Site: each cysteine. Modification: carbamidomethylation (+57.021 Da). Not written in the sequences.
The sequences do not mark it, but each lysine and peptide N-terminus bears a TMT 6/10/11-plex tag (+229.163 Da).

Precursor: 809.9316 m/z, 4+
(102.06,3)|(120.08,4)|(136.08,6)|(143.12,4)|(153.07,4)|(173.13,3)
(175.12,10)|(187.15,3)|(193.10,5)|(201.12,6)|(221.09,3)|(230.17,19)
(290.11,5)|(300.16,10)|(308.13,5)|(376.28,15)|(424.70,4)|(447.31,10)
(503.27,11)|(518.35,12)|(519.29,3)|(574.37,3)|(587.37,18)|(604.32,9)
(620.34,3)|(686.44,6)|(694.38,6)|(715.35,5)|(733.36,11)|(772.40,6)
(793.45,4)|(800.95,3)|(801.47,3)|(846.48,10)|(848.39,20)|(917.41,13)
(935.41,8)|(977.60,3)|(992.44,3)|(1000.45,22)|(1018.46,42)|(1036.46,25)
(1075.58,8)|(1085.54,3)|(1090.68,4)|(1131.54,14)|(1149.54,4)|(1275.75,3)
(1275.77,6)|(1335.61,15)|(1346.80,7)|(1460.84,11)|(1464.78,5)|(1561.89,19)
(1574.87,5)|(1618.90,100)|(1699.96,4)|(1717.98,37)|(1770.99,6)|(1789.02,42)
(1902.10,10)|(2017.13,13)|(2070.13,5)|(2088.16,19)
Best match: SGETEDSTIADIAVGTNAGQIKTGSLSR
Estimated confidence: high, 99%
Modifications: only the fixed ones
Molecular formula: C129[13C]8H232N36[15N]2O51
Cleavages seen: 21 of 27
Protein match: Enolase (eno, Q0KCE2)
Location: 369-396
Observed mass: 3235.697 Da
Interpreted peaks: 1618.90 -> y(14), 1789.02 -> y(16), 1018.46 -> b(8)-H2O, 1717.98 -> y(15), 1036.46 -> b(8), 848.39 -> b(6), 2088.16 -> y(19), 1561.89 -> y(13), 230.17 -> whole tag, 1335.61 -> b(11), 1131.54 -> b(9)-H2O, 917.41 -> b(7)-H2O, 2017.13 -> y(18), 733.36 -> b(5), 503.27 -> b(3), 1460.84 -> y(12), 300.16 -> internal IAD, 1902.10 -> y(17), 175.12 -> y(1), 604.32 -> b(4), 935.41 -> b(7), 1346.80 -> y(11), 201.12 -> internal SL, 1770.99 -> y(16)-H2O, 715.35 -> b(5)-H2O, 1090.68 -> y(8), 1699.96 -> y(15)-H2O, 1149.54 -> b(9), 102.06 -> imm. E, 173.13 -> internal SL-CO, 519.29 -> y(5), 800.95 -> y(14)-H2O++, 1275.75 -> y(10), 977.60 -> y(7), 620.34 -> y(6)

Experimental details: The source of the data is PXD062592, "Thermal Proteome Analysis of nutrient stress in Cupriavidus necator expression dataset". The material is from Cupriavidus necator H16. Conditions of this sample: strain: H16; material: cells. The digest was prepared with trypsin. Mass spectrometer used: Q Exactive. Fragments with a clear isotope pattern were recalculated as singly charged ions.